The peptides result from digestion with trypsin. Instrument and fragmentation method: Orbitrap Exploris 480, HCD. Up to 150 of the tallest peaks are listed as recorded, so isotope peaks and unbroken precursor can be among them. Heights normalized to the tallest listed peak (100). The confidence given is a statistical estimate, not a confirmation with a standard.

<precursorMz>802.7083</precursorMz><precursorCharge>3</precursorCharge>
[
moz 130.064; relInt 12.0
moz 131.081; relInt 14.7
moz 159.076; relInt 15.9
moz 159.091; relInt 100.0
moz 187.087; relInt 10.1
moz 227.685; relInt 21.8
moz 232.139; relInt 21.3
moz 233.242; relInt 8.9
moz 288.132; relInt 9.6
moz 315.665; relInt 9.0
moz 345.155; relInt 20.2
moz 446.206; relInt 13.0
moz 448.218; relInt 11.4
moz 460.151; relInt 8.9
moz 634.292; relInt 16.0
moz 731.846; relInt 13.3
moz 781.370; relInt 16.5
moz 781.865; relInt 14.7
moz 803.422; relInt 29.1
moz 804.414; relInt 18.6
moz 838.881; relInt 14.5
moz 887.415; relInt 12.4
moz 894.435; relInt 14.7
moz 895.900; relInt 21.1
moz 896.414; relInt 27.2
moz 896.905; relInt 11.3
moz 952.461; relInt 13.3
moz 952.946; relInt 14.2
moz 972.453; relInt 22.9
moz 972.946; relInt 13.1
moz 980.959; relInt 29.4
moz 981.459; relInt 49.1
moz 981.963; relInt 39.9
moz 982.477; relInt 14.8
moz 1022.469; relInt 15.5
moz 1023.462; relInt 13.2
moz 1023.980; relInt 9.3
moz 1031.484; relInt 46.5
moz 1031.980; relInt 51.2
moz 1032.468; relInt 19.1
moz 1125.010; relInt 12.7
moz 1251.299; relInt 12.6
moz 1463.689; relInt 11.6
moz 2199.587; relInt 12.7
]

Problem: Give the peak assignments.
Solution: 131.081 a2+ | 159.076 b2+ | 159.091 W immonium | 232.139 y2+ | 288.132 WT internal | 345.155 b3+ | 446.206 b4+ | 448.218 y4+ | 634.292 y5+ | 731.846 y12++ | 781.370 y13++ | 781.865 y13++ 13C | 838.881 y14++ | 894.435 y7+ | 895.900 y15++ | 952.461 y16++ | 972.453 y17-NH3++ | 972.946 y17-NH3++ 13C | 980.959 y17++ | 981.459 y17++ 13C | 981.963 y17++ 13C2 | 1022.469 y18-H2O++ | 1031.484 y18++ | 1031.980 y18++ 13C

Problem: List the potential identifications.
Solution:
  SAWTGLNDVNSEHTFLWTDGR | confident, 99%